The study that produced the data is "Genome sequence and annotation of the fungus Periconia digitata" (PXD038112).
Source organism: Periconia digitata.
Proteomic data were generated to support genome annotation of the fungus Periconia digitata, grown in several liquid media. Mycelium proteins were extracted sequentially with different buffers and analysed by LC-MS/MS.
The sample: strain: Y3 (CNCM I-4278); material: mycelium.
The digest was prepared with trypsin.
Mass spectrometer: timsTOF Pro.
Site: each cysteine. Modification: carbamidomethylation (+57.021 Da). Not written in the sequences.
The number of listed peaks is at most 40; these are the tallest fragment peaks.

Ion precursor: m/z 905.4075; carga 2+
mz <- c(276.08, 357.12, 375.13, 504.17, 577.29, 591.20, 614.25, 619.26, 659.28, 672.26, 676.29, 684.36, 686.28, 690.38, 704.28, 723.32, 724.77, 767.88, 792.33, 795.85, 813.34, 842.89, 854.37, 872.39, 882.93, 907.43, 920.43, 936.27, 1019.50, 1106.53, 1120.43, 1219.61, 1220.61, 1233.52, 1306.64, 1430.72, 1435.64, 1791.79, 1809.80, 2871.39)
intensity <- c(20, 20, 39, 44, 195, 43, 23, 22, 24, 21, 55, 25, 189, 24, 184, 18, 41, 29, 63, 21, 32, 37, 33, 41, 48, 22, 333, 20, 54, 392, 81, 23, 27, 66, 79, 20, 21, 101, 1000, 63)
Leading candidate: CDVESISVDDLPADFK
Match confidence: confident, 99%
Other possibilities: n/a
Mods: only the fixed ones
Precursor mass error: -7.4 ppm
Protein match: DUF8032 domain-containing protein (PDIGIT_LOCUS14467, A0A9W4XWR1)
Protein's organism: Periconia digitata
Precursor neutral mass: 1808.800 Da
Order taken from the database: C1-D2, P12-K16
Peak identities: 357.12 b3-H2O | 375.13 b3 | 504.17 b4 | 577.29 y5 | 591.20 b5 | 676.29 a6 | 686.28 b6-H2O | 690.38 y6 | 704.28 b6 | 767.88 y14^2 | 872.39 b8-H2O | 920.43 y8 | 1019.50 y9 | 1106.53 y10 | 1120.43 b10 | 1219.61 y11 | 1220.61 y11+i | 1233.52 b11 | 1306.64 y12 | 1809.80 precursor